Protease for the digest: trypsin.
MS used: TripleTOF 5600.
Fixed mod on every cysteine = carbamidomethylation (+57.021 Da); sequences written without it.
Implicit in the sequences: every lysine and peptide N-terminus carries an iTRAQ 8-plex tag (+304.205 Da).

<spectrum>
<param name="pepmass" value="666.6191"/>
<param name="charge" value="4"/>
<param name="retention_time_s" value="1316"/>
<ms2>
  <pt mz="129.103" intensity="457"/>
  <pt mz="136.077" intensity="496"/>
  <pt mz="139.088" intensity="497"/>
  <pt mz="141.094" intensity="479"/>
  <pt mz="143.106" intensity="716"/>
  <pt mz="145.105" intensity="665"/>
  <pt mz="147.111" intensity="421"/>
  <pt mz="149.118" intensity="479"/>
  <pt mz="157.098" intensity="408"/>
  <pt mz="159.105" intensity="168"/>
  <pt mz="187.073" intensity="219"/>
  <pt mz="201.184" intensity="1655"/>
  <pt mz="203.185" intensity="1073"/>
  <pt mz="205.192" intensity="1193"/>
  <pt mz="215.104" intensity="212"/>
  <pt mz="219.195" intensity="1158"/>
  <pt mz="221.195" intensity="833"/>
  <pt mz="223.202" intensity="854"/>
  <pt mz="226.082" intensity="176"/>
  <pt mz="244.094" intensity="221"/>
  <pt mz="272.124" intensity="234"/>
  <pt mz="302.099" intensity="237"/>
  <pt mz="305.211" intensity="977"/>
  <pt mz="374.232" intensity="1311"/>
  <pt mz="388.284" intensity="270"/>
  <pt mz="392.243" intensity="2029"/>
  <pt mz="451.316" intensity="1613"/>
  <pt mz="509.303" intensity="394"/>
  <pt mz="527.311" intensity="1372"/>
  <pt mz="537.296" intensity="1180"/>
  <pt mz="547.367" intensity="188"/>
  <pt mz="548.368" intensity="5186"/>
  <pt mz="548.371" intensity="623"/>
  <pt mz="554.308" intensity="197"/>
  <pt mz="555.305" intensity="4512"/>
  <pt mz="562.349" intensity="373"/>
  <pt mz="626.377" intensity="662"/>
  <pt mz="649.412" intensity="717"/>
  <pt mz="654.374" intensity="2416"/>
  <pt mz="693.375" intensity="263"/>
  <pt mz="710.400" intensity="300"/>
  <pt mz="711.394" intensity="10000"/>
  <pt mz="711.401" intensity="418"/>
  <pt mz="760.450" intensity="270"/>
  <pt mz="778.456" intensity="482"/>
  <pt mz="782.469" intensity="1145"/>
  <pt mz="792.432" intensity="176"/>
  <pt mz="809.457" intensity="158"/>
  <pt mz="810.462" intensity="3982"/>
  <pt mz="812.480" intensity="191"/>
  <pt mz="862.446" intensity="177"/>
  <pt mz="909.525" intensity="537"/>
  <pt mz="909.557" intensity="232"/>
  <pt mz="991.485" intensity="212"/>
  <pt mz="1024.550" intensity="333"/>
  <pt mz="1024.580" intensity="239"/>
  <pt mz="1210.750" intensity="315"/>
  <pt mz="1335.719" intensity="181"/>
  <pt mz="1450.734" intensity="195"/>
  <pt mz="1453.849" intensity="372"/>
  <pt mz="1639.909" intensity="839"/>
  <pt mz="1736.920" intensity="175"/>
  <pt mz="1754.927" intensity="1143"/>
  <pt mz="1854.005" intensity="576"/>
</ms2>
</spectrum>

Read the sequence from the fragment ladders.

For the precursor at m/z 666.6191 in charge state 4+, the neutral mass is 2662.447 Da.

y series | from C-terminus | start H2O + H+ (19.018):
y1 451.316: +432.298 = K(+304.21)
y2 548.371: +97.055 = P
y3 649.412: +101.041 = T
y4 778.456: +129.044 = E
y5 1210.750: +432.294 = K(+304.21)
y7 1453.849: +243.099 = a mass that would fit D + Q, or E + N, or G + W
y ion 1639.909: +186.060 = a mass that would fit W, or A + D, or E + G
y ion 1754.927: +115.018 = D
y ion 1854.005: +99.078 = V
Whole peptide (MH+) minus the last y ion: 809.45 = an unassigned stretch

b series (read from the N-terminus; start 1.007, a proton):
b1 392.243: +391.236 = S with the terminal +304.21
b2 555.305: +163.062 = Y
b3 654.374: +99.069 = V
b4 711.401: +57.027 = G
b5 810.462: +99.061 = V
b6 909.525: +99.063 = V
b7 1024.550: +115.025 = D

The steps fix SYVGVVD[gap 186.060][gap 243.099]KETPK, where a mass stands for residues that they leave open.

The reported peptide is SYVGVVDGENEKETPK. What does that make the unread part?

186.060 = GE (calculated 186.064)
243.099 = NE (calculated 243.086)
Peptide mass: 2662.458 Da (calculated).

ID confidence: confident
Fragment ions:
451.32	y1+
548.37	y2+
649.41	y3+
778.46	y4+
1210.75	y5+
1453.85	y7+
1639.91	y9+
1754.93	y10+
1854.01	y11+
392.24	b1+
555.31	b2+
654.37	b3+
711.40	b4+
810.46	b5+
909.53	b6+
1024.55	b7+
760.45	y4-H2O+
1736.92	y10-H2O+
537.30	b2-H2O+
693.38	b4-H2O+
527.31	a2+
626.38	a3+
782.47	a5+
129.10	internal VG-CO
157.10	internal VG
215.10	internal VD
226.08	internal EN-H2O
244.09	internal EN
272.12	internal VDG
302.10	internal DGE
562.35	internal EK
792.43	internal EKET
136.08	immonium Y
305.21	intact tag